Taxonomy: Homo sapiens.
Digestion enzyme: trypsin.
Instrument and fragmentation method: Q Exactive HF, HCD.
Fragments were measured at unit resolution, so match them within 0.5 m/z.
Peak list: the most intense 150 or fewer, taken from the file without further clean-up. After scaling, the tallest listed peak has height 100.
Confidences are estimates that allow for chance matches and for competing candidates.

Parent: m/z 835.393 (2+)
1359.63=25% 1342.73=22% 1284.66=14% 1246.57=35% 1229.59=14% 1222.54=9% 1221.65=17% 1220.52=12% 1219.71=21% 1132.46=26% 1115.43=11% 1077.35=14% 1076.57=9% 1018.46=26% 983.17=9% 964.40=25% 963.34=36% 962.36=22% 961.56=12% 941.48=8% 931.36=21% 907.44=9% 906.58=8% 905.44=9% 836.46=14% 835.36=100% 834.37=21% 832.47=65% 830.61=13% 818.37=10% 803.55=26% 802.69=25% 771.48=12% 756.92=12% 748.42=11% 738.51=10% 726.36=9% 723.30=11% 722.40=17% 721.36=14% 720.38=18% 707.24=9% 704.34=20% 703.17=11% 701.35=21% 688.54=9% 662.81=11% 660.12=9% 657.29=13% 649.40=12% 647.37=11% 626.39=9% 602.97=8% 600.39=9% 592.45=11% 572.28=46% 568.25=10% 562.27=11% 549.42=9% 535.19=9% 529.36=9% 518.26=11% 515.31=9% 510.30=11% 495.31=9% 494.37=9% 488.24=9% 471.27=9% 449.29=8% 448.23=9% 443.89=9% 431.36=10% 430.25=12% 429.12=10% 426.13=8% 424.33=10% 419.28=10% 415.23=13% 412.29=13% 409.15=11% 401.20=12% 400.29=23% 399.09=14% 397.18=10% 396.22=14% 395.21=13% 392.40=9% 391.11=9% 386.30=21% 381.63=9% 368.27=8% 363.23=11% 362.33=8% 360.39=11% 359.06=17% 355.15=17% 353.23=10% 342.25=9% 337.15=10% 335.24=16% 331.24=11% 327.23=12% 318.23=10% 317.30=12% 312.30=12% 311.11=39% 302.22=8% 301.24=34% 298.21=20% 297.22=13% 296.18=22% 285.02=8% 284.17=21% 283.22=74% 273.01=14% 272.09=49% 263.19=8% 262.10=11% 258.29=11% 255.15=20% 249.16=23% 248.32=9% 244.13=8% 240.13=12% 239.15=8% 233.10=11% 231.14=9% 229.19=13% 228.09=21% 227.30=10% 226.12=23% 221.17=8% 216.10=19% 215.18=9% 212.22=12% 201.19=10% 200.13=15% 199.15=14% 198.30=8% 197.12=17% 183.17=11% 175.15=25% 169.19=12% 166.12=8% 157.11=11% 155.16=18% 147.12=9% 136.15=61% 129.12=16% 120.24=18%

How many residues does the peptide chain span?
Residues: 13.

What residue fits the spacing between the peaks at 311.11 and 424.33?
The gap amounts to 113.22; the matching residue is leucine or isoleucine (L/I) at residue mass 113.08.

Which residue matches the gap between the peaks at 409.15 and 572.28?
Taking the difference yields 163.13, in agreement with tyrosine (Y), residue mass 163.06.

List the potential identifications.
FYLNNSVMEYHPR
Probability correct: 0.99
Runners-up: none

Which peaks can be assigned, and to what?
| m/z | ion |
|---|---|
| 136.15 | Y immonium |
| 157.11 | y1-H2O |
| 175.15 | y1 |
| 255.15 | y2-NH3 |
| 272.09 | y2 |
| 283.22 | a2 |
| 311.11 | b2 |
| 396.22 | a3 |
| 409.15 | y3 |
| 424.33 | b3 |
| 510.30 | a4 |
| 572.28 | y4 |
| 701.35 | y5 |
| 832.47 | y6 |
| 931.36 | y7 |
| 1018.46 | y8 |
| 1132.46 | y9 |
| 1246.57 | y10 |
| 1359.63 | y11 |

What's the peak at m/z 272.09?
Assignment for m/z 272.09: y2, i.e. the last 2 residues (PR), charge 1+.

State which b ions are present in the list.
b2 and b3.